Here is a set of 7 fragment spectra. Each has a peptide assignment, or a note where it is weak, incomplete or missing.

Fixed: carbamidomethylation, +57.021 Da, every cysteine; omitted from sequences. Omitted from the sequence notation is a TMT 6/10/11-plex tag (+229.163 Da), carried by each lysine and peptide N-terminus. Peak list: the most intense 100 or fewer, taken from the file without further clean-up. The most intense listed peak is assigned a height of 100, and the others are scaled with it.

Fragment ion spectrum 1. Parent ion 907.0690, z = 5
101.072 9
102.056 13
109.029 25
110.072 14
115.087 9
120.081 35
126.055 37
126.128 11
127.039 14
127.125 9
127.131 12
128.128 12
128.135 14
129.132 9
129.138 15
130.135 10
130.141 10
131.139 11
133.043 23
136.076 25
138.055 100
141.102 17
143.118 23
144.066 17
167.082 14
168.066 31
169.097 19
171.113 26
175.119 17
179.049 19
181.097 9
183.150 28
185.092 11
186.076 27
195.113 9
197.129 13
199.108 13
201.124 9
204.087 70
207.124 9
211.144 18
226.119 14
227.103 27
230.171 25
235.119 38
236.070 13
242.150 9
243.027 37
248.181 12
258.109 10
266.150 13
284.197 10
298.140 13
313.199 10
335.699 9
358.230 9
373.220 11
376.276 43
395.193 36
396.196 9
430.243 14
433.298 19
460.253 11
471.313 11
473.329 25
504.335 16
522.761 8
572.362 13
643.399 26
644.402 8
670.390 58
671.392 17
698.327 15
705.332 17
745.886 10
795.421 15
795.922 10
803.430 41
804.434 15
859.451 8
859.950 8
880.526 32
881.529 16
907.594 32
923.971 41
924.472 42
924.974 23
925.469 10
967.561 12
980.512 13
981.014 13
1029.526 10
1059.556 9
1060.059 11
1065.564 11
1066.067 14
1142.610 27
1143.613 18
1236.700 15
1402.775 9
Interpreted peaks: none made
Potential peptides: not identified
Observed mass: 4530.309 Da

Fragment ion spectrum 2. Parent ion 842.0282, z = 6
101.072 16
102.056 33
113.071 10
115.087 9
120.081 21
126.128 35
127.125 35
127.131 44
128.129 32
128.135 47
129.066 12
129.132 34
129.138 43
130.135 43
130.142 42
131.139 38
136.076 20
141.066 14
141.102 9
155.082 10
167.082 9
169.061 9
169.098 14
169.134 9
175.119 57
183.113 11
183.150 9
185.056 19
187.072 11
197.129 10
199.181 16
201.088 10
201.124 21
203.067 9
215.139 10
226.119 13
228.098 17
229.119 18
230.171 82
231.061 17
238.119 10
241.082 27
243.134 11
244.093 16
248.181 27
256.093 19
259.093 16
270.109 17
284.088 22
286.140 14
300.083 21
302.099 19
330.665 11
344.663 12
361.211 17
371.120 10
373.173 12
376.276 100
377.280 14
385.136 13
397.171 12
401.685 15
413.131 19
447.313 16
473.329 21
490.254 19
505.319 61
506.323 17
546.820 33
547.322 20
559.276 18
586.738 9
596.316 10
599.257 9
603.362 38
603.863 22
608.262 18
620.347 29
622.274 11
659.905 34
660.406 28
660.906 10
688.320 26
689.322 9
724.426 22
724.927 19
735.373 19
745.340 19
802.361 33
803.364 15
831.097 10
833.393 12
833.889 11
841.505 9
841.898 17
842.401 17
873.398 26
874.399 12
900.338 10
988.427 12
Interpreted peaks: none made
Potential peptides: unassigned
Observed mass: 5046.126 Da

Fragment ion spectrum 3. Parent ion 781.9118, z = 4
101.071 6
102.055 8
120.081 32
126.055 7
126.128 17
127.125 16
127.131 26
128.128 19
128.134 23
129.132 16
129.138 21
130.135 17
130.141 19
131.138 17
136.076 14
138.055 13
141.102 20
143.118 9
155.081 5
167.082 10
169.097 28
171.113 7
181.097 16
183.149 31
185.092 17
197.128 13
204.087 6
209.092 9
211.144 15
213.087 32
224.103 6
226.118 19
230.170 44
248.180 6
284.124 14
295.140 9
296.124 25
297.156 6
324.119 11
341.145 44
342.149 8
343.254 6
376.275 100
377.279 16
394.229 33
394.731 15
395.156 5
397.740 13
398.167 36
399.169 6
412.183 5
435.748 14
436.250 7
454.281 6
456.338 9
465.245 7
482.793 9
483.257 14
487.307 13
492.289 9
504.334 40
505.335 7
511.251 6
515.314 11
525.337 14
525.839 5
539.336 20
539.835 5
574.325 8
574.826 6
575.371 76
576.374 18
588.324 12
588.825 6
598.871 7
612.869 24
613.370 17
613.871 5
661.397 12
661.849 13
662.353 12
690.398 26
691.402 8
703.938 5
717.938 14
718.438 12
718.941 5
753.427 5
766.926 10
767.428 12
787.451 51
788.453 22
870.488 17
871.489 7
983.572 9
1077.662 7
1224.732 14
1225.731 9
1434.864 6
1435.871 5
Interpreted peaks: y1 376.275, y2 504.334, y3 575.371, y4 690.398, y5 787.451, y5²⁺ 394.229, b2 515.314, b8²⁺ 588.324, b11²⁺ 766.926, y6-H3PO4 870.488, y6-H3PO4²⁺ 435.748, y7-H3PO4 983.572, y7-H3PO4²⁺ 492.289, b5-H3PO4²⁺ 397.740, b6-H3PO4²⁺ 454.281, b7-H3PO4²⁺ 482.793, b8-H3PO4 1077.662, b8-H3PO4²⁺ 539.336, b9-H3PO4 1224.732, b9-H3PO4²⁺ 612.869, b10-H3PO4²⁺ 661.397, b11-H3PO4 1434.864, b11-H3PO4²⁺ 717.938, int PA-CO 141.102, int LG-CO 143.118, int PA 169.097, int LG 171.113, int PI-CO 183.149, int PD-CO 185.092, int PI 211.144, int PD 213.087, int PAG 226.118, int PDA 284.124, int PAGD 341.145, int PAGDG 398.167, int PDAQ 412.183, int PLPAG 436.250, int PAGDGL 511.251, Imm-Q 101.071, Imm-E 102.055, Imm-F 120.081, intact tag 230.170, reporter ion 126.128, reporter ion 127.125, reporter ion 127.131, reporter ion 128.128, reporter ion 128.134, reporter ion 129.132, reporter ion 129.138, reporter ion 130.135, reporter ion 130.141, reporter ion 131.138, int PAGD 13C 342.149, y1 13C 377.279, y5²⁺ 13C 394.731, int PAGDG 13C 399.169, y2 13C 505.335, b8-H3PO4²⁺ 13C 539.835, y3 13C 576.374, b8²⁺ 13C 588.825, b9-H3PO4²⁺ 13C 613.370, b9-H3PO4²⁺ 13C2 613.871, y4 13C 691.402, b11-H3PO4²⁺ 13C 718.438, b11-H3PO4²⁺ 13C2 718.941, b11²⁺ 13C 767.428, y5 13C 788.453, y6-H3PO4 13C 871.489, b9-H3PO4 13C 1225.731, b11-H3PO4 13C 1435.871
Potential peptides:
1. ERPIS[Phospho]LGIFPLPAGDGLLT[Phospho]PDAQK isolated at M+1 (prob. 99%)
Chemical formula: C130[13C]8H227N31[15N]2O44P2
Cleavages seen: 8 of 23
Organism: Homo sapiens
Observed mass: 3123.618 Da (M+1 peak)
Order taken from the database: E1-R2, P3-I8, F9-L11, P12-T19

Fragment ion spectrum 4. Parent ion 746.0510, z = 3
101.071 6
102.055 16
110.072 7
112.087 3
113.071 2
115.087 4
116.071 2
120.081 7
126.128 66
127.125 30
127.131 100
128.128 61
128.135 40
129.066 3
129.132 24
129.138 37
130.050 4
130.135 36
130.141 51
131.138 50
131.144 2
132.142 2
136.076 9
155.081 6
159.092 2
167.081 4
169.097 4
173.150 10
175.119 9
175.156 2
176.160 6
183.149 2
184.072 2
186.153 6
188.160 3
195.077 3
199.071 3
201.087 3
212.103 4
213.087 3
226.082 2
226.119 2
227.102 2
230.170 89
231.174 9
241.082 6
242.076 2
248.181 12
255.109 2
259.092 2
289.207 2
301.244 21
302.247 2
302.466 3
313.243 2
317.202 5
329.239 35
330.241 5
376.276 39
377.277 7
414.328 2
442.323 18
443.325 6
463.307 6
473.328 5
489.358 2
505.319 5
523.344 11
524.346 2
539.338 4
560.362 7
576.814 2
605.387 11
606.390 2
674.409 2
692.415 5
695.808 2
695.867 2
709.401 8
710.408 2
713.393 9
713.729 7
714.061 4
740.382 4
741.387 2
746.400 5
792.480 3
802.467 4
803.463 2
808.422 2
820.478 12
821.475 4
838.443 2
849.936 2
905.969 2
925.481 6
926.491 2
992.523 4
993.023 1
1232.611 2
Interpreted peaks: y1 376.276, y2 523.344, y4 709.401, y5 838.443, y6 925.481, y8²⁺ 576.814, b1 329.239, b2 442.323, b3 605.387, b4 692.415, b5 820.478, b4-H2O 674.409, b5-H2O 802.467, b13-H3PO4²⁺ 808.422, a1 301.244, a2 414.328, a5 792.480, prec-H3PO4³⁺ 713.393, prec-NH3³⁺ 740.382, Imm-Q 101.071, Imm-E 102.055, Imm-R-NH3 112.087, Imm-F 120.081, Imm-Y 136.076, intact tag 230.170, reporter ion 126.128, reporter ion 127.125, reporter ion 127.131, reporter ion 128.128, reporter ion 128.135, reporter ion 129.132, reporter ion 129.138, reporter ion 130.135, reporter ion 130.141, reporter ion 131.138, reporter ion 131.144, reporter ion 13C 132.142, intact tag 13C 231.174, a1 13C 302.247, b1 13C 330.241, y1 13C 377.277, b2 13C 443.325, y2 13C 524.346, b3 13C 606.390, y4 13C 710.408, prec-H3PO4³⁺ 13C 713.729, prec-H3PO4³⁺ 13C2 714.061, b5-H2O 13C 803.463, b5 13C 821.475, y6 13C 926.491
Potential peptides:
1. VIYSQPS[Phospho]ARSEGEFK (prob. 98%)
Chemical formula: C91[13C]8H157N22[15N]2O32P
Cleavages seen: 11 of 14
Organism: Homo sapiens
Observed mass: 2235.131 Da
Order taken from the database: P6-S7, A8-R9, G12-E13

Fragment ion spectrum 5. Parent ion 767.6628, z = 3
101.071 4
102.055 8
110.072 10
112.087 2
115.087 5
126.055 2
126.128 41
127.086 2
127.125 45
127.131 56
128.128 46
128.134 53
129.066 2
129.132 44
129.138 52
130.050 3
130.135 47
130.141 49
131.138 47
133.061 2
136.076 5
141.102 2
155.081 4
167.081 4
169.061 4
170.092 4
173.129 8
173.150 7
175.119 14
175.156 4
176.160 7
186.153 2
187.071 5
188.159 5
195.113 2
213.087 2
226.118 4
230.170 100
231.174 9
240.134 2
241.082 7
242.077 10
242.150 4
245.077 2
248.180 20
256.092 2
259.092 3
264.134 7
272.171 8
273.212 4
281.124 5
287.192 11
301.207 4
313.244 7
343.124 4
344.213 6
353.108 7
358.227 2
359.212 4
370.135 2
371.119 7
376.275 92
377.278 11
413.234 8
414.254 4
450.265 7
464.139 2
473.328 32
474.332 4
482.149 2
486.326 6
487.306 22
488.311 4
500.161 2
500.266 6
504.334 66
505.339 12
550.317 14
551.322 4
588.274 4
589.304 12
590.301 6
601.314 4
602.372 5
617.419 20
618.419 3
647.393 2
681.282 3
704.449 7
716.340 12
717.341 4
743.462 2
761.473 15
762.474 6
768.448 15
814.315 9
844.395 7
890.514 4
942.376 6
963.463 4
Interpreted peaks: none made
Potential peptides: no reliable match
Observed mass: 2299.967 Da

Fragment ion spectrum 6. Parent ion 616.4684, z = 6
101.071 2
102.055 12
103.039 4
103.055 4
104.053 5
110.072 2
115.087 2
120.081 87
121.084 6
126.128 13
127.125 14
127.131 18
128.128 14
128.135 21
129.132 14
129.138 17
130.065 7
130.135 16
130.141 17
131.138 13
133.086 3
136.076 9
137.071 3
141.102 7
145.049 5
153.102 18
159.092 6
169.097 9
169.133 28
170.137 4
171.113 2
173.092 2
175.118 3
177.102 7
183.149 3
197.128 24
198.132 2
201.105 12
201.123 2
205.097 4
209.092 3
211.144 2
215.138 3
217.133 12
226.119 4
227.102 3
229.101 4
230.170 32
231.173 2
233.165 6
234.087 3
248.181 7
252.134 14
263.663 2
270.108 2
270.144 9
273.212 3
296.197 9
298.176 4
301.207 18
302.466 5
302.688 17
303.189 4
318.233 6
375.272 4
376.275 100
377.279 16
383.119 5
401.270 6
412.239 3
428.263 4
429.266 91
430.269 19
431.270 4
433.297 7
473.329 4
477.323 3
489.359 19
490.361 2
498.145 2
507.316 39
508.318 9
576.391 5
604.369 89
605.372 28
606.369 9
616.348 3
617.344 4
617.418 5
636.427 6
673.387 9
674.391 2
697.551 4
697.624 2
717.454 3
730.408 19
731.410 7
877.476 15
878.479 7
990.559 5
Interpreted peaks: none made
Potential peptides: no reliable match
Observed mass: 3692.767 Da

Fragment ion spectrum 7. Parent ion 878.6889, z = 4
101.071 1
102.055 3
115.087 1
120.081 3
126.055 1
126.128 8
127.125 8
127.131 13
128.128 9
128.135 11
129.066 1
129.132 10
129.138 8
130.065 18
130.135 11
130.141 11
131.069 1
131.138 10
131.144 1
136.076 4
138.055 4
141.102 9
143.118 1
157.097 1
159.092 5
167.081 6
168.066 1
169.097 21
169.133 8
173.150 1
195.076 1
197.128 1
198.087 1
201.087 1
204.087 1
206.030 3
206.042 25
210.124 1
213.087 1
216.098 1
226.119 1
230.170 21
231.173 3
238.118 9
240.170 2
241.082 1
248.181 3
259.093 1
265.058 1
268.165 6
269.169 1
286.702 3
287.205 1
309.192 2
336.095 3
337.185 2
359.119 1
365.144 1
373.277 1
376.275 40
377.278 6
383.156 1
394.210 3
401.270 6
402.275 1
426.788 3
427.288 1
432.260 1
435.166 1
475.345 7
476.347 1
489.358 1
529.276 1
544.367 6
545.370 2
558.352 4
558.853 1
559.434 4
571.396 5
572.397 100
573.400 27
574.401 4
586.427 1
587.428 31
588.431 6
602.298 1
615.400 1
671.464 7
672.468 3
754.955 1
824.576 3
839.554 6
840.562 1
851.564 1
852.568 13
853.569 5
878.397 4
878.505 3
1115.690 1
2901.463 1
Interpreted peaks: none made
Potential peptides: unknown
Observed mass: 3510.726 Da

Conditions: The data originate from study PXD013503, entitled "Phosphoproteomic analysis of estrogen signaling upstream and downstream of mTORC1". The sample was prepared from Homo sapiens. The study examines how estrogen signaling in breast cancer cells acts upstream and downstream of mTORC1 by comparing phosphoproteomes of cells treated with estrogen alone or with estrogen plus the mTOR inhibitor rapamycin. The samples were TMT-labelled and pooled, and each run holds all conditions mixed. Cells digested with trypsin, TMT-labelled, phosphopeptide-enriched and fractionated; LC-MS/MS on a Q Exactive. Spectra from Q Exactive.